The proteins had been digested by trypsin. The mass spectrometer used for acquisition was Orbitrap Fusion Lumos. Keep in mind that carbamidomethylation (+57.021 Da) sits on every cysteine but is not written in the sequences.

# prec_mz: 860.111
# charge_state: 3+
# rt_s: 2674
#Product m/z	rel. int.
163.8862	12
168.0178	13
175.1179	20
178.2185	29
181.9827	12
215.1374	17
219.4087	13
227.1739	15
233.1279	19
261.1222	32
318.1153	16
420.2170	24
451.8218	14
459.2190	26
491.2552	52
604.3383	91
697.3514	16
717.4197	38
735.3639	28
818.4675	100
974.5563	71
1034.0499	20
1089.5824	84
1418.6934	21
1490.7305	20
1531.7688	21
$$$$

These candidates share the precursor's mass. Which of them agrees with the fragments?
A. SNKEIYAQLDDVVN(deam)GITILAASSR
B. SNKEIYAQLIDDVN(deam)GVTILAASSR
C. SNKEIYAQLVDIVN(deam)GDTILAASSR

Option B: SNKEIYAQLIDDVN(deam)GVTILAASSR. b and y ions matched in the spectrum: 9 for A, 11 for B and 9 for C.

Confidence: 98%
Labelled peaks: {"y1": 175.12, "int. TI": 215.14, "int. LI": 227.17, "y4": 420.22, "b4": 459.22, "y5": 491.26, "y6": 604.34, "y7": 717.42, "b6": 735.36, "y8": 818.47, "y10": 974.56, "y11": 1089.58, "y14": 1418.69}